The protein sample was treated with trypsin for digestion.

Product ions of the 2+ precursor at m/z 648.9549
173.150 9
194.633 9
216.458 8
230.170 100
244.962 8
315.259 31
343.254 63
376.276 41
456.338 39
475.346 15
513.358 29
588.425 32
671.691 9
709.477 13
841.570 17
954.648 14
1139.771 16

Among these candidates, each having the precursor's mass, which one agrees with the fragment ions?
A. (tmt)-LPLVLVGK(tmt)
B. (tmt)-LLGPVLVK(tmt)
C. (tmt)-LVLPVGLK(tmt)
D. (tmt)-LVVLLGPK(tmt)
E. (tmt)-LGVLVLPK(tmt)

(B)
Matching the b and y ions to the spectrum gives 3 for A, 9 for B, 3 for C, 3 for D and 3 for E.

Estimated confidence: near certain
Peak identities: 230.170 -> intact tag; 343.254 -> b1; 376.276 -> y1; 456.338 -> b2; 588.425 -> y3; 315.259 -> a1; 513.358 -> b3; 841.570 -> y6; 475.346 -> y2; 954.648 -> y7; 709.477 -> b5